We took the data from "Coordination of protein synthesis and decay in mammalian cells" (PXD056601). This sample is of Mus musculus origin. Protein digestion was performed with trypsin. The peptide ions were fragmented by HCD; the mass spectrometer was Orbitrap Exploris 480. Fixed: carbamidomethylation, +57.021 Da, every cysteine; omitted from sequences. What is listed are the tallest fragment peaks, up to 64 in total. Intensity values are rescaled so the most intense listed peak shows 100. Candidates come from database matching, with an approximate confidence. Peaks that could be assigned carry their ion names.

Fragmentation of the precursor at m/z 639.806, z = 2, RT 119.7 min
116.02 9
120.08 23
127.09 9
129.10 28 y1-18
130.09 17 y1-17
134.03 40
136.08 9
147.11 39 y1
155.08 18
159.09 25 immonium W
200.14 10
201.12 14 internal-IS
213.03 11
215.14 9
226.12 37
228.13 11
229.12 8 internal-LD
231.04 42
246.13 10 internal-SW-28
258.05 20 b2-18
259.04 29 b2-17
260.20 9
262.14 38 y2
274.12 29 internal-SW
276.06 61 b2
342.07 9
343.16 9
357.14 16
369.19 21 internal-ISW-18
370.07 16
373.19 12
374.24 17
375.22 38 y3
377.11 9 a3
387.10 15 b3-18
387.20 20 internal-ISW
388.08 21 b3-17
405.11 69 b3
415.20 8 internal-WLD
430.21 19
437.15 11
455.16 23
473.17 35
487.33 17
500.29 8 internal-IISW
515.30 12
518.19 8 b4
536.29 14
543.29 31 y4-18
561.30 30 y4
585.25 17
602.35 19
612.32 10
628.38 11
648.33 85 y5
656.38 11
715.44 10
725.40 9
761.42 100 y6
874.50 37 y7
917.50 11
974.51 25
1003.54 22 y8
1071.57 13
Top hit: CN[Deamidated]EIISWLDK (confident, 99%)
Elemental formula: C56H87N13O19S
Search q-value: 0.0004
Protein: Heat shock cognate 71 kDa protein (Hspa8, P63017)
Location: 574-583
Organism: Mus musculus